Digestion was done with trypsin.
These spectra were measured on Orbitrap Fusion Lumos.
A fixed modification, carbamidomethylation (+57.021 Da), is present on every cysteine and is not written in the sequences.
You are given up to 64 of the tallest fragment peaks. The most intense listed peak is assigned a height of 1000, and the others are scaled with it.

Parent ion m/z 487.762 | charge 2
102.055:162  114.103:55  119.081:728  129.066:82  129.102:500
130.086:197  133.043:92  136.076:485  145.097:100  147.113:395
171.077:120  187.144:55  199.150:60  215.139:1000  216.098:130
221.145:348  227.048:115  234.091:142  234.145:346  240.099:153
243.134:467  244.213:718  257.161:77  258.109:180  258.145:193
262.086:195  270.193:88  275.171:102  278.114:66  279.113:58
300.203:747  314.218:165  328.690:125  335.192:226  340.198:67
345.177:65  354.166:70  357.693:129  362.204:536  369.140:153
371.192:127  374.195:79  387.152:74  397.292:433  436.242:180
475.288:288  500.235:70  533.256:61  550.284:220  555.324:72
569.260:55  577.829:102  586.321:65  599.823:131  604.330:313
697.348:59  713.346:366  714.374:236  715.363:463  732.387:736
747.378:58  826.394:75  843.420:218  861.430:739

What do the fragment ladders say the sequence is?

Precursor record: m/z 487.762 | charge 2+ | neutral mass 973.509 Da.

y-ion series, C-terminus onward, starting at 19.018 (water plus a proton):
y1 147.113: +128.095 = K
y2 275.171: +128.058 = Q
y3 362.204: +87.033 = S
y4 475.288: +113.084 = L/I
y5 604.330: +129.042 = E
y6 732.387: +128.057 = Q
y7 861.430: +129.043 = E
From the last y ion to the intact peptide (MH+): 113.09 = L/I

Start at 1.007 (a proton) and follow the b series from the N-terminus:
b2 243.134: +242.127 = a gap that may be E + L/I, or K + N (this step gives no order)
b3 371.192: +128.058 = Q
b4 500.235: +129.043 = E

The peptide comes out as IEQELSQK, calculated mass 973.508 Da. Note that the steps do not separate L from I.

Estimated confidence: 99%
Peaks accounted for:
E immonium	102.055
y1-H2O	129.102
y1-NH3	130.086
y1	147.113
a2	215.139
SQ internal	216.098
EQ-H2O internal	240.099
b2	243.134
y2-H2O	257.161
EQ internal	258.109
y2-NH3	258.145
y2	275.171
y3-NH3	345.177
b3-NH3	354.166
y6-H2O^2+	357.693
y3	362.204
EQE-H2O internal	369.140
b3	371.192
EQE internal	387.152
y4	475.288
b4	500.235
y5-H2O	586.321
y5	604.330
y6-H2O	714.374
y6-NH3	715.363
y6	732.387
y7-H2O	843.420
y7	861.430